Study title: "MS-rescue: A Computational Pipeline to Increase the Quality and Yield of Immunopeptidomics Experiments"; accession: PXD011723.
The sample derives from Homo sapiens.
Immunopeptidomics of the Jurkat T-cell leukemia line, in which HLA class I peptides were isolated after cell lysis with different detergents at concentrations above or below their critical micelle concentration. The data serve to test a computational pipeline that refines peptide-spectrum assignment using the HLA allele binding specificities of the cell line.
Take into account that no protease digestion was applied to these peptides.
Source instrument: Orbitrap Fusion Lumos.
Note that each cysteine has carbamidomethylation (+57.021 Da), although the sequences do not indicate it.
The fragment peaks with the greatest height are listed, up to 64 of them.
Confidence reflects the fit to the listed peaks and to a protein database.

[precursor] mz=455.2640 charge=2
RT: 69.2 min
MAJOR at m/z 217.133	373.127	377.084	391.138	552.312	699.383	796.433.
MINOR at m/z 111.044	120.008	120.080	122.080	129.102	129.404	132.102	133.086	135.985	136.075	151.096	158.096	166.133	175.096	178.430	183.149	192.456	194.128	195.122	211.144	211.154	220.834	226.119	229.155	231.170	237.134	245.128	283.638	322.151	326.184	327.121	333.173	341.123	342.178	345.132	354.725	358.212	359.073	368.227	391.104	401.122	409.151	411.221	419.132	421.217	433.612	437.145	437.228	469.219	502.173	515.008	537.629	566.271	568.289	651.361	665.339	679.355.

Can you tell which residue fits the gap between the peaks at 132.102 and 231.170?
Gap: 99.068 | Match: valine (V) | Residue mass: 99.068

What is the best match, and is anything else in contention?
LPFPSHVL (99%)

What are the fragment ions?
imm F (120.080), y1+ (132.102), a2+ (183.149), b2+ (211.144), y2+ (231.170), internal PSH (322.151), internal PFP (342.178), b3+ (358.212), y3+ (368.227), internal PSHV (421.217), internal FPSH (469.219), y5+ (552.312), internal PFPSH (566.271), a6+ (651.361), internal PFPSHV (665.339), b6+ (679.355), y6+ (699.383), y7+ (796.433)